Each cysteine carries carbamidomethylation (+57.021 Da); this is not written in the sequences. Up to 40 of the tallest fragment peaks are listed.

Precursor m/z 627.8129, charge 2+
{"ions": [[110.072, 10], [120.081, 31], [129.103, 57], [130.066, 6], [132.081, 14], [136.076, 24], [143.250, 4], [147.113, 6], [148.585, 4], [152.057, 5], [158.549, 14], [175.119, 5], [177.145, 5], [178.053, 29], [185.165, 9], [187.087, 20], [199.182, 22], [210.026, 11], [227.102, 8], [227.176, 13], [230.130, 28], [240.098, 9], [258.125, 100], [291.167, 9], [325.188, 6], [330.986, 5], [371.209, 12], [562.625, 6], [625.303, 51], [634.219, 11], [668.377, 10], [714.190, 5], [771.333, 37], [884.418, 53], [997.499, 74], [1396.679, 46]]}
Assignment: AWILMDYASGK [0.99]
Mods: none
Chemical formula: C58H87N13O16S
Theoretical neutral mass: 1253.6114 Da
From protein: D-alanyl-D-alanine carboxypeptidase DacC (dacC, P08506)
Measured neutral mass: 1253.611 Da
Order taken from the database: A1-W2, M5-A8, S9-G10
Peak annotations: 147.113 = y1 | 291.167 = y3 | 771.333 = y7 | 884.418 = y8 | 997.499 = y9 | 258.125 = b2 | 371.209 = b3 | 129.103 = y1-H2O | 230.130 = a2 | 199.182 = int IL-CO | 227.176 = int IL | 136.076 = Y immonium

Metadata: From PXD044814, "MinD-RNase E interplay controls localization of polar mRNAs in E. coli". Sample from Escherichia coli. Sample details: strain: chi1488 (minicell-producing); material: minicells (cell poles); extract: anti-GFP pull-down of MS2-GFP-bound RNA, on-bead tryptic digest. The protease used was trypsin. Spectrometer: Q Exactive Plus. Where isotope peaks gave a fragment's charge, it was converted to its singly charged m/z.